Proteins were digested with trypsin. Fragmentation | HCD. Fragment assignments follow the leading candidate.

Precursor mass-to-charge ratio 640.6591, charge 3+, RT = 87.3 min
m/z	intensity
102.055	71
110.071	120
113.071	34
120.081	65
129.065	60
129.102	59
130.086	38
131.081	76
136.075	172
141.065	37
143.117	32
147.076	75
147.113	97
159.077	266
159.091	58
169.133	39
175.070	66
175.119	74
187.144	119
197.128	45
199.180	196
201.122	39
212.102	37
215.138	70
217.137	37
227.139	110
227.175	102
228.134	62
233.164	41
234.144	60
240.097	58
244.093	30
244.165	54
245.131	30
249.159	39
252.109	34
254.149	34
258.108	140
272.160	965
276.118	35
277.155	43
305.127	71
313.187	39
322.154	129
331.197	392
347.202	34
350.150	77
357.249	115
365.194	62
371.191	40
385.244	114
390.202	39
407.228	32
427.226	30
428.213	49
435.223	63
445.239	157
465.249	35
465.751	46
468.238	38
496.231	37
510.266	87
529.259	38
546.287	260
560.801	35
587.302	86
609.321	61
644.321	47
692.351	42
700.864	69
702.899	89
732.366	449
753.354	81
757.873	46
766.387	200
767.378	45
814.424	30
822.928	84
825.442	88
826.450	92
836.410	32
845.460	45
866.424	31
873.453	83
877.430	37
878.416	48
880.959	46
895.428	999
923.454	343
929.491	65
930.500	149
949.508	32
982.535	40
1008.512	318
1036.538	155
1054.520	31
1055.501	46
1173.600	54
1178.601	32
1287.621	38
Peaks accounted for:
- y1 +R, 175.119
- y3 +AT, 347.202
- y4 +Y, 510.266
- y6 +NE, 753.354
- y7 +L, 866.424
- y8 +G, 923.454
- y9 +L, 1036.538
- y10 +H, 1173.600
- y10^2+, 587.302
- y11 +N, 1287.621
- y11^2+, 644.321
- y12^2+ +L, 700.864
- y13^2+ +M, 766.387
- y14^2+ +L, 822.928
- y15^2+ +T, 873.453
- b2 +SS, 175.070
- b3 +T, 276.118
- b10, 1054.520
- y12-17^2+, 692.351
- y13-17^2+, 757.873
- y14-17^2+, 814.424
- b3-18, 258.108
- b4-18, 371.191
- a2, 147.076
- int(LNH), 365.194
- int(MLNH), 496.231
- imm. E, 102.055
- imm. H, 110.071
- imm. Y, 136.075
Top hit: SSTLMLNHLGLNEYATR [0.99]
Elemental formula: C82H134N24O27S | Precursor mass error: -0.8 ppm | Matched intensity: 24% | Backbone bonds with an ion: 13 of 16 | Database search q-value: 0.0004 | Measured neutral mass: 1918.955 Da | Termini: one end was not made by the enzyme